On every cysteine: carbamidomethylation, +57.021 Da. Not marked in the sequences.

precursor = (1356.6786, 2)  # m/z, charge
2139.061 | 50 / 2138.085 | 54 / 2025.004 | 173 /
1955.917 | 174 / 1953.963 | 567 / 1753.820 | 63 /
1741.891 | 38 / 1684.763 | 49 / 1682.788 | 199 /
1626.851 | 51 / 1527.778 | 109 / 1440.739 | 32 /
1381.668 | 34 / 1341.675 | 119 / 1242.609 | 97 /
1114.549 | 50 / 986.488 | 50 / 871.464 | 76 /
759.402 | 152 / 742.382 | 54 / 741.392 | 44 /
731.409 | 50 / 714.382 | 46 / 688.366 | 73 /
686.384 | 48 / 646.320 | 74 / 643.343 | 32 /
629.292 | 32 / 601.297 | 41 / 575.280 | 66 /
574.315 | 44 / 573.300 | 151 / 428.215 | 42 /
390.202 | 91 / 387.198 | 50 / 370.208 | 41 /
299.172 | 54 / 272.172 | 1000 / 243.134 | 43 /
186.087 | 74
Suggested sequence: GQLEFLAPDDVSVVQQDNAISVDPR (0.99)
Monoisotopic mass: 2711.3402 Da | Mass error: +0.9 ppm | Share of listed intensity explained: 79% | Bond coverage: 18 of 24 | Stretches of unproven order: G1-Q2, P8-D10, N18-A19, S21-V22, P24-R25
Labelled peaks:
186.087: b2
243.134: internal-LE
272.172: y2
299.172: b3
387.198: y3
390.202: internal-LEF
428.215: b4
573.300: y5
575.280: b5
686.384: y6
688.366: b6
731.409: a7
741.392: b7-H2O
742.382: b7-NH3
759.402: b7
871.464: y8
986.488: y9
1114.549: y10
1242.609: y11
1341.675: y12
1440.739: y13
1527.778: y14
1626.851: y15
1953.963: y18
2025.004: y19
2138.085: y20

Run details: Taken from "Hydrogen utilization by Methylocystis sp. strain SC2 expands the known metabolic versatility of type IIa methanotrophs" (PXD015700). The sample derives from Methylocystis hydrogenophila. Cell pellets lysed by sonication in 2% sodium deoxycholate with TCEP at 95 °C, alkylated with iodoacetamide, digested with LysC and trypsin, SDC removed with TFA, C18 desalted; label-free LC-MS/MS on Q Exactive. Conditions of this sample: strain: SC2; material: cells. Enzymatic digestion was performed using trypsin. Measured on Q Exactive.